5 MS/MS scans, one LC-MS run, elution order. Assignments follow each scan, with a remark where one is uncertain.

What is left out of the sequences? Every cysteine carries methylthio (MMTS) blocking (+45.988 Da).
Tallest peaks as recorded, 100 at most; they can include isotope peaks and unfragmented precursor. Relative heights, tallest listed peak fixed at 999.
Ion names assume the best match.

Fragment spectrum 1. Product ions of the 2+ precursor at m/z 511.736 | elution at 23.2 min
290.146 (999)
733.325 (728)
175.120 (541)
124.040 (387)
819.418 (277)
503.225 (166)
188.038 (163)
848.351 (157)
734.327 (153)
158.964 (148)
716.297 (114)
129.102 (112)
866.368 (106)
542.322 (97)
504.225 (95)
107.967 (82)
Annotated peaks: 290.146 [y2], 733.325 [b7], 175.120 [y1], 503.225 [p-NH3++], 848.351 [b8], 734.327 [b7 isotope], 716.297 [b7-NH3], 866.368 [y8]
Leading candidate: RGSGPYDDR
Confidence: very likely
Modifications: none
Elemental formula: C41H63N15O16
Order taken from the database: G2-D7

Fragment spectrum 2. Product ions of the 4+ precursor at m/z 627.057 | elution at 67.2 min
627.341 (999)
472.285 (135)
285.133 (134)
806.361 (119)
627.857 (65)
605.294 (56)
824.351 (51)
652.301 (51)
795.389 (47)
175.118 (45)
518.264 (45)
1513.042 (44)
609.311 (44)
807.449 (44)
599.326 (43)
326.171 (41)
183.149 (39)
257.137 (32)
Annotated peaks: 472.285 [y4], 285.133 [b6++], 806.361 [b16++], 652.301 [b7-H2O], 175.118 [y1], 807.449 [y7]
Leading candidate: HSGISSTLVSANNDNNSPHTPVTR
Confidence: toss-up

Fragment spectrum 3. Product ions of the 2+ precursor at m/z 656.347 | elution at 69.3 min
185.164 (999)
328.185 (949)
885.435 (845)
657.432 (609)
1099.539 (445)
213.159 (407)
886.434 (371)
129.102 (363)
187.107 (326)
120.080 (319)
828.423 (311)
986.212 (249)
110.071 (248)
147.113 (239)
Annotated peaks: 185.164 [a2], 328.185 [b3], 885.435 [y8], 1099.539 [y10], 213.159 [b2], 886.434 [y8 isotope], 129.102 [y1-H2O], 828.423 [y7], 147.113 [y1]
Leading candidate: LVDVGPDNNQLK
Confidence: very likely
Modifications: none
Elemental formula: C56H94N16O20
Order taken from the database: L1-V2, P6-L11

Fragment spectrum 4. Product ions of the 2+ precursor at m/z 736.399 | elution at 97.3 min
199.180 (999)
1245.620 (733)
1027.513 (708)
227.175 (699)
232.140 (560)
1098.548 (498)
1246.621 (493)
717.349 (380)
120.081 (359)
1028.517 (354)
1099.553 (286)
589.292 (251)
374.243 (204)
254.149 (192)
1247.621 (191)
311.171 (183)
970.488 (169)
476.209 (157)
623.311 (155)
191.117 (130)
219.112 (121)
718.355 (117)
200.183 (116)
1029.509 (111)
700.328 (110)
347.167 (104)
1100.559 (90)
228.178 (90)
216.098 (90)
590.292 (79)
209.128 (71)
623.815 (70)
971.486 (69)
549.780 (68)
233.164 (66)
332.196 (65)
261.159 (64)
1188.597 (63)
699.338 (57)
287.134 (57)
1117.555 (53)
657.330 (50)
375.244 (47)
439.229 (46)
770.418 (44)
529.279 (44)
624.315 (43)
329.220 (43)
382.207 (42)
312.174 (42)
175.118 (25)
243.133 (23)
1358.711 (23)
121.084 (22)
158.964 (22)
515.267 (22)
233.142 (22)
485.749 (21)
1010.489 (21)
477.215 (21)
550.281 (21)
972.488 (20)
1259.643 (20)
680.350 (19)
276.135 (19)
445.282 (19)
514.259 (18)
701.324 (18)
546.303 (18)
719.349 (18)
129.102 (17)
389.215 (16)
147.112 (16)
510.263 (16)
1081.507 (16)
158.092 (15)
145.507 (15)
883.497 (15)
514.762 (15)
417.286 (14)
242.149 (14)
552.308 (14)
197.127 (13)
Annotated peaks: no ion series assigned
Leading candidate: unidentified

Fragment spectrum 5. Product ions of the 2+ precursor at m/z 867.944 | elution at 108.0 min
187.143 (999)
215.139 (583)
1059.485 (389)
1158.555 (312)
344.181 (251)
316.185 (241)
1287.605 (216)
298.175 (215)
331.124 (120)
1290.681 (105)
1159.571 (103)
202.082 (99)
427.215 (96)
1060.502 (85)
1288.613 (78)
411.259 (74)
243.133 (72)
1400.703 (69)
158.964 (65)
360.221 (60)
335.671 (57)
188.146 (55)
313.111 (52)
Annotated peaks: no ion series assigned
Leading candidate: no confident match

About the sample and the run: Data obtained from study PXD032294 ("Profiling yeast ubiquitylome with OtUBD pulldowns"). The sample comes from Saccharomyces cerevisiae. Sample conditions: material: whole cell lysate, affinity pulldown eluate; medium: YPD; time: mid-exponential phase. Digestion enzyme: trypsin. Measured on Q Exactive.